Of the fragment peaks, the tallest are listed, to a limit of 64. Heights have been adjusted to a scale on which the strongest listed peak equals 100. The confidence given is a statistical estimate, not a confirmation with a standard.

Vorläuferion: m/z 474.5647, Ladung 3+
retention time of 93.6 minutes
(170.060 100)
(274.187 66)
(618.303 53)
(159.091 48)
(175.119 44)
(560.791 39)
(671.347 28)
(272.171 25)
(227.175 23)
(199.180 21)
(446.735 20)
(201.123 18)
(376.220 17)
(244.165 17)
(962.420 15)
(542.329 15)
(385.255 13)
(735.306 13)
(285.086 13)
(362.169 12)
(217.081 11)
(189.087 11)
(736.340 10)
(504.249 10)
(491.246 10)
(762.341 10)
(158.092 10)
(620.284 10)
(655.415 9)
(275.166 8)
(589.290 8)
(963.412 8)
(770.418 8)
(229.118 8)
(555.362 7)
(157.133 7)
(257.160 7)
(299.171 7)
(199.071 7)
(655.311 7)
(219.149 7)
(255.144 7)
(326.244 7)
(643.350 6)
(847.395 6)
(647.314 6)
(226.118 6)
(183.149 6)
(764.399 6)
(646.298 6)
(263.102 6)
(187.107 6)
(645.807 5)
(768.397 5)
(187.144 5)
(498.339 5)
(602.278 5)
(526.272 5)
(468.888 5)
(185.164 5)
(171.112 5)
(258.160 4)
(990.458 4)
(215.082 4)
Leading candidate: WDLDRFDAEVR (prob. 99%)
Elemental formula: C63H92N18O20; Calculated mass: 1420.6735 Da; Precursor mass error: -0.9 ppm; Cleavages seen: 7 of 10; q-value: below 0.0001; Measured neutral mass: 1420.672 Da; Order taken from the database: R5-F6, D7-E9
Peak assignments: 158.092 y1-NH3, 159.091 Imm-W, 175.119 y1, 257.160 y2-NH3, 274.187 y2, 446.735 y7++, 468.888 precursor-NH3+++, 504.249 y8++, 560.791 y9++, 589.290 y5, 618.303 y10++, 990.458 y8-NH3
Likely also present: LIVFDVDEDTGAK (3+, m/z 474.58): 227.175 b2, 326.244 b3, 376.220 y4, 491.246 y5, 620.284 y6

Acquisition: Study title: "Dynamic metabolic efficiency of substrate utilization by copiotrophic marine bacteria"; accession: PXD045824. Organisms in this study: Alteromonas macleodii and Ruegeria pomeroyi DSS-3. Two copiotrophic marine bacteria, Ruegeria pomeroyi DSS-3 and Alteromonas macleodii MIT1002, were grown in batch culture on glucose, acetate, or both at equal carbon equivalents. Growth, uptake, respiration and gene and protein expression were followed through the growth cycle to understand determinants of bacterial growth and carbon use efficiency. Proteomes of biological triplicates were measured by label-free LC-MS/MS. Sample conditions: strain: DSS-3; material: cells; medium: acetate. Protein cleavage by trypsin. Acquired on Orbitrap Fusion.